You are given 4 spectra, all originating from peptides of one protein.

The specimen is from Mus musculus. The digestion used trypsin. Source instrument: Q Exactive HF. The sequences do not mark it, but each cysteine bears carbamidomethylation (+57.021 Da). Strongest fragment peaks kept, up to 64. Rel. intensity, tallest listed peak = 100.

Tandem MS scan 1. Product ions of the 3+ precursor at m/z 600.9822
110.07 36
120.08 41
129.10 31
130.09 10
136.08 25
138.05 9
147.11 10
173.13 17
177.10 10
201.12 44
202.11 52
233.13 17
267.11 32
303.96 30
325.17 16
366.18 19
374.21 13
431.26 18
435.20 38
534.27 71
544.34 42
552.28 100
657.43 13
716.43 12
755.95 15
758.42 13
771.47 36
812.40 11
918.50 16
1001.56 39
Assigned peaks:
110.07	H immonium
129.10	y1-18
130.09	y1-17
136.08	Y immonium
147.11	y1
267.11	b2
325.17	b6^2+
366.18	b3
431.26	y4
435.20	b4-18
534.27	b5-18
544.34	y5
552.28	b5
657.43	y6
771.47	y7
812.40	b7
918.50	y8
Leading candidate: HEVSVPYAM[Oxidation]NLLNGIK (0.99)

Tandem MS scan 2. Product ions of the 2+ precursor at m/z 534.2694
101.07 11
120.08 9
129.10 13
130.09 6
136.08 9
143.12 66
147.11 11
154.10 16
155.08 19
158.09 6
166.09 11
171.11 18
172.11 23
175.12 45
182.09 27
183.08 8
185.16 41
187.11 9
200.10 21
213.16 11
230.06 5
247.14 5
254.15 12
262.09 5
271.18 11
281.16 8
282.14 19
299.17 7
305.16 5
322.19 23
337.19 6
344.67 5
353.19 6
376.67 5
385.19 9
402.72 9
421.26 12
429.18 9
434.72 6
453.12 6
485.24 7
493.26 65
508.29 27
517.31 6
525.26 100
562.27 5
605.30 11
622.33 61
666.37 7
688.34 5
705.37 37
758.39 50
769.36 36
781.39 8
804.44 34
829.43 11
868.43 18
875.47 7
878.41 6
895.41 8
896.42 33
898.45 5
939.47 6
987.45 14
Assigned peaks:
101.07	a1
120.08	F immonium
143.12	int(AV-28)
158.09	y1-17
171.11	int(AV)
172.11	a2
175.12	y1
182.09	b2-18
183.08	b2-17
187.11	int(SV)
200.10	b2
247.14	int(VF)
262.09	int(M[Oxidation]N)
271.18	a3
281.16	b3-18
282.14	b3-17
299.17	b3
305.16	y2-17
322.19	y2
353.19	y6-64^2+
376.67	y6-17^2+
385.19	y6^2+
402.72	y7-64^2+
421.26	y3
429.18	b4-17
434.72	y7^2+
508.29	y4
525.26	precursor-18^2+
605.30	y5-17
622.33	y5
705.37	y6-64
769.36	y6
804.44	y7-64
868.43	y7
875.47	y8-64
939.47	y8
Leading candidate: QAVM[Oxidation]NSVFR (0.99)

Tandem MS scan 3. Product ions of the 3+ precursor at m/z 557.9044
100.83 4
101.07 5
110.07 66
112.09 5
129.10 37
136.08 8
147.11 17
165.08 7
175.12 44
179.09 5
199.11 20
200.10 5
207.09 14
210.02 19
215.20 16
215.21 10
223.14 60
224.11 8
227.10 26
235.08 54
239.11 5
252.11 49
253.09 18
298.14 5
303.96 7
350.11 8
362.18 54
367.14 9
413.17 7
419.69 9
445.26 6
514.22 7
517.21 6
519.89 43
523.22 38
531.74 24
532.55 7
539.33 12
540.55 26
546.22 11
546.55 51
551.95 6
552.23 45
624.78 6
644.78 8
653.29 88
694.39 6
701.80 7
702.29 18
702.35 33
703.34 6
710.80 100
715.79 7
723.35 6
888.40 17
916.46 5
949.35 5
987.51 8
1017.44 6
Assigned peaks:
110.07	H immonium
112.09	R-17 immonium
136.08	Y immonium
175.12	y1
223.14	y3^2+
224.11	a2
235.08	b2-17
252.11	b2
253.09	int(HD)
350.11	b3-17
362.18	y5^2+
367.14	b3
419.69	y6^2+
445.26	y3
519.89	y12^3+
523.22	y8-17^2+
531.74	y8^2+
552.23	precursor-17^3+
624.78	y9^2+
644.78	y10-17^2+
653.29	y10^2+
701.80	y11-18^2+
702.29	y11-17^2+
710.80	y11^2+
723.35	y5
949.35	b8
Leading candidate: NHDGWSHDYDNRR (0.99)

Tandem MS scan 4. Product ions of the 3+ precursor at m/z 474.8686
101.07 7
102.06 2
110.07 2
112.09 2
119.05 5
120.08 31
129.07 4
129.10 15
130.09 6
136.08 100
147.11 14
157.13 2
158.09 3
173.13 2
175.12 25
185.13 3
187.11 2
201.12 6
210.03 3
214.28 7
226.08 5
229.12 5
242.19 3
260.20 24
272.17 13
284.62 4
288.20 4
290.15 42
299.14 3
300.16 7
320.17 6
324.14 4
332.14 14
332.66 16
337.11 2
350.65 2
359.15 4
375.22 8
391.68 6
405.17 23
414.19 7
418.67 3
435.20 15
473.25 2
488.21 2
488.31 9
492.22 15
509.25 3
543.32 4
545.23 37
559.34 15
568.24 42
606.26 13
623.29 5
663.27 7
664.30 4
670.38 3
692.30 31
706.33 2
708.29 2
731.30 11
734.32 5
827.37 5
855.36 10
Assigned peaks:
102.06	E immonium
112.09	R-17 immonium
120.08	F immonium
136.08	Y immonium
158.09	y1-17
175.12	y1
284.62	y4^2+
290.15	y2
405.17	y3
488.21	int(SRED)
545.23	b5
568.24	y4
664.30	a6
692.30	b6
731.30	y5
827.37	a7
855.36	b7
Leading candidate: GSREDFYYDDR (0.99)
Likely interfering peptide: RYDGNQQALDLK/3 at m/z 474.24, with y1 147.11, y2 260.20, b2 320.17, y3 375.22, b3 435.20, y4 488.31, b4 492.22, y5 559.34, b5 606.26, b6 734.32

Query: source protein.
RNA-binding protein 7 (Rbm7, Q9CQT2).

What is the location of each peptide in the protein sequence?
HEVSVPYAMNLLNGIK (59-74), QAVMNSVFR (144-152), GSREDFYYDDR (229-239), NHDGWSHDYDNRR (240-252).

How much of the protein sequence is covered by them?
49 of 265 residues covered (18%).